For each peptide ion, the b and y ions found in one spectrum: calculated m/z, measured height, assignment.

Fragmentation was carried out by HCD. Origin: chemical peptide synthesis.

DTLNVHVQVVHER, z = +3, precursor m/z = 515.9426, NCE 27
mz 175.1190 intensity 2 y1+
mz 217.0819 intensity 17 b2+
mz 221.1139 intensity 1 y3++
mz 270.6481 intensity 1 y4++
mz 304.1616 intensity 1 y2+
mz 433.7458 intensity 3 y7++
mz 441.2205 intensity 8 y3+
mz 454.2352 intensity 1 b8++
mz 502.2752 intensity 26 y8++
mz 540.2889 intensity 6 y4+
mz 551.8094 intensity 17 y9++
mz 608.8309 intensity 60 y10++
mz 639.3573 intensity 5 y5+
mz 665.3729 intensity 100 y11++
mz 715.8968 intensity 2 y12++
mz 767.4158 intensity 8 y6+
mz 866.4843 intensity 6 y7+
mz 907.4632 intensity 1 b8+
mz 1003.5432 intensity 3 y8+
mz 1006.5316 intensity 1 b9+

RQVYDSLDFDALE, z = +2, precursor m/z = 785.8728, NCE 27
mz 148.0604 intensity 28 y1+
mz 261.1445 intensity 84 y2+
mz 285.1670 intensity 5 b2+
mz 332.1816 intensity 7 y3+
mz 384.2354 intensity 22 b3+
mz 447.2086 intensity 5 y4+
mz 489.2380 intensity 33 b8++
mz 547.2987 intensity 18 b4+
mz 562.7722 intensity 16 b9++
mz 594.2770 intensity 3 y5+
mz 620.2856 intensity 72 b10++
mz 655.8042 intensity 29 b11++
mz 662.3256 intensity 31 b5+
mz 749.3577 intensity 20 b6+
mz 862.4418 intensity 56 b7+
mz 977.4687 intensity 95 b8+
mz 1124.5371 intensity 14 b9+
mz 1239.5641 intensity 41 b10+
mz 1310.6012 intensity 100 b11+
mz 1423.6852 intensity 6 b12+

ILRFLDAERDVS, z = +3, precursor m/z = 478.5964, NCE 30
mz 106.0499 intensity 24 y1+
mz 227.1754 intensity 6 b2+
mz 379.7316 intensity 6 b6++
mz 383.2765 intensity 5 b3+
mz 476.2463 intensity 8 y4+
mz 530.3449 intensity 9 b4+
mz 557.8220 intensity 3 b9++
mz 604.3069 intensity 37 y10++
mz 605.2889 intensity 19 y5+
mz 615.3355 intensity 77 b10++
mz 643.4290 intensity 5 b5+
mz 660.8489 intensity 100 y11++
mz 664.8697 intensity 16 b11++
mz 676.3260 intensity 26 y6+
mz 758.4559 intensity 12 b6+
mz 791.3530 intensity 22 y7+
mz 829.4930 intensity 2 b7+
mz 1051.5055 intensity 1 y9+

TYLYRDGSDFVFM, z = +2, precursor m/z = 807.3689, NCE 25
mz 150.0583 intensity 11 y1+
mz 265.1183 intensity 11 b2+
mz 297.1267 intensity 100 y2+
mz 378.2024 intensity 4 b3+
mz 396.1952 intensity 3 y3+
mz 536.2407 intensity 6 b9++
mz 609.7749 intensity 25 b10++
mz 659.3091 intensity 15 b11++
mz 697.3668 intensity 4 b5+
mz 732.8433 intensity 5 b12++
mz 812.3937 intensity 1 b6+
mz 869.4152 intensity 1 b7+
mz 956.4472 intensity 2 b8+
mz 1071.4741 intensity 14 b9+
mz 1073.4720 intensity 2 y9+
mz 1218.5426 intensity 32 b10+
mz 1236.5354 intensity 4 y10+
mz 1317.6110 intensity 82 b11+
mz 1349.6195 intensity 5 y11+
mz 1464.6794 intensity 4 b12+

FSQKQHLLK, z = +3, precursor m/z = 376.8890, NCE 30
mz 147.1128 intensity 100 y1+
mz 235.1077 intensity 13 b2+
mz 255.6736 intensity 7 y4++
mz 260.1969 intensity 52 y2+
mz 373.2809 intensity 27 y3+
mz 378.6930 intensity 11 b6++
mz 383.7503 intensity 18 y6++
mz 435.2350 intensity 5 b7++
mz 447.7796 intensity 5 y7++
mz 491.2956 intensity 85 y8++
mz 510.3398 intensity 33 y4+
mz 619.3198 intensity 6 b5+
mz 638.3984 intensity 28 y5+
mz 756.3787 intensity 10 b6+
mz 766.4934 intensity 48 y6+

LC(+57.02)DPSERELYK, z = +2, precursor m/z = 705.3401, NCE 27
mz 147.1128 intensity 22 y1+
mz 274.1220 intensity 25 b2+
mz 310.1761 intensity 25 y2+
mz 389.1489 intensity 45 b3+
mz 423.2602 intensity 6 y3+
mz 494.2137 intensity 5 b8++
mz 511.2693 intensity 100 y8++
mz 550.7557 intensity 6 b9++
mz 568.7828 intensity 14 y9++
mz 632.2874 intensity 5 b10++
mz 648.7981 intensity 36 y10++
mz 702.2763 intensity 2 b6+
mz 708.4039 intensity 8 y5+
mz 837.4465 intensity 2 y6+
mz 858.3774 intensity 2 b7+
mz 924.4785 intensity 4 y7+
mz 987.4200 intensity 11 b8+
mz 1021.5313 intensity 74 y8+
mz 1100.5040 intensity 23 b9+
mz 1136.5582 intensity 34 y9+
mz 1263.5674 intensity 20 b10+
mz 1296.5889 intensity 4 y10+

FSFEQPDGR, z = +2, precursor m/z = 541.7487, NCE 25
mz 232.1404 intensity 22 y2+
mz 235.1077 intensity 34 b2+
mz 286.6430 intensity 3 y5++
mz 347.1674 intensity 3 y3+
mz 351.1643 intensity 2 y6++
mz 382.1761 intensity 5 b3+
mz 424.6985 intensity 31 y7++
mz 444.2201 intensity 100 y4+
mz 468.2145 intensity 6 y8++
mz 511.2187 intensity 13 b4+
mz 572.2787 intensity 51 y5+
mz 639.2773 intensity 14 b5+
mz 701.3213 intensity 49 y6+
mz 848.3897 intensity 56 y7+
mz 851.3570 intensity 1 b7+
mz 935.4218 intensity 27 y8+